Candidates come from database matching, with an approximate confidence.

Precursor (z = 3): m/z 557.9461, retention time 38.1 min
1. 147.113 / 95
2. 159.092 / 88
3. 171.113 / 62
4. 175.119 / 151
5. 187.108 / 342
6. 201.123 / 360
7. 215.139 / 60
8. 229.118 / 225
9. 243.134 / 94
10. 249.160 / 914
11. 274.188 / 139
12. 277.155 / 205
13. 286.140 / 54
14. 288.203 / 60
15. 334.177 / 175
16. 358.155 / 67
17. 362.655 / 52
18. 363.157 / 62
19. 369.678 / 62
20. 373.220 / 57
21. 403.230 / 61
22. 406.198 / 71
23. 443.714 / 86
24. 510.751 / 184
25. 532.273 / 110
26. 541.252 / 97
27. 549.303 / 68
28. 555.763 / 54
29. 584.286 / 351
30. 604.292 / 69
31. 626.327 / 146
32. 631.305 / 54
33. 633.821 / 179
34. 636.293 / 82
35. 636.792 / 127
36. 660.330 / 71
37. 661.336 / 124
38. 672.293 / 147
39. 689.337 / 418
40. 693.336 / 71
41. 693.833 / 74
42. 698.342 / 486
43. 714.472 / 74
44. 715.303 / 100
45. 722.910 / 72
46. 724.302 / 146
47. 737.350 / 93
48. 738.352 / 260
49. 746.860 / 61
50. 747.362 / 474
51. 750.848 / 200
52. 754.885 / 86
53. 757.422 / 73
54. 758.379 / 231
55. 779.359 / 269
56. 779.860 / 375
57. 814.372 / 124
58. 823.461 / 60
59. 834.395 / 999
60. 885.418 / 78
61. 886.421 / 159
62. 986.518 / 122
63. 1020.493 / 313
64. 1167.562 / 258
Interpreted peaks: {"175.119": "y1", "201.123": "internal-EV-CO", "215.139": "internal-IE-CO", "229.118": "internal-EV", "243.134": "internal-IE", "249.160": "a2", "274.188": "y2", "277.155": "b2", "334.177": "internal-FK[Carboxymethyl]", "403.230": "y3", "406.198": "b3", "510.751": "y8^2+", "532.273": "y4", "584.286": "y9^2+", "633.821": "y10^2+", "660.330": "y5", "689.337": "y11-H2O^2+", "698.342": "y11^2+", "747.362": "y6", "754.885": "y12^2+", "834.395": "y7", "1020.493": "y8", "1167.562": "y9"}
Best match: YIEVFK[Carboxymethyl]SSQEEVR
Certainty: 75%
Lower-ranked matches: something else [25%]

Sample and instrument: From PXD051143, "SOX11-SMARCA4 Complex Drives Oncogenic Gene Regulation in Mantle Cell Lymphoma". Biological source: Homo sapiens. The peptides result from digestion with trypsin. Instrument: Orbitrap Fusion Lumos, HCD.